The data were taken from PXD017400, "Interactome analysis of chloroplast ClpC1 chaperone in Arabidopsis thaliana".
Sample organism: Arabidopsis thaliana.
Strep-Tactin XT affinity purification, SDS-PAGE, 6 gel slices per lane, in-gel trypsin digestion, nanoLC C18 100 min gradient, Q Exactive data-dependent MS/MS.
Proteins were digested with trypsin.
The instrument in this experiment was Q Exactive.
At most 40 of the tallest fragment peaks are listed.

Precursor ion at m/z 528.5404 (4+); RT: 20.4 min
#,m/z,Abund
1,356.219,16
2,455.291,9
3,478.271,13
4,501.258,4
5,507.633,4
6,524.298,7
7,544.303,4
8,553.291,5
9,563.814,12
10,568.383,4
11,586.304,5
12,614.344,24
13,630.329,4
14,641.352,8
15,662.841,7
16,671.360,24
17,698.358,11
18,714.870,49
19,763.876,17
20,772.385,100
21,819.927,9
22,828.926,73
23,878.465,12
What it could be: {"GAKVVIDSNTGRSKGYGFVR": "99%"}
Chemical formula: C92H151N29O28 | Calculated mass: 2110.1283 Da | Precursor error: +2.0 ppm | Order not shown by the fragments: G1-V4, G11-K14, G17-R20
Fragment ions: y(4) 478.271; y(5) 641.352; y(6) 698.358; y(10)(2+) 563.814; y(11)(2+) 614.344; y(12)(2+) 671.360; y(13)(2+) 714.870; y(14)(2+) 772.385; y(15)(2+) 828.926; y(16)(2+) 878.465; b(5) 455.291; b(6) 568.383; y(12)-NH3(2+) 662.841; y(14)-NH3(2+) 763.876; y(15)-H2O(2+) 819.927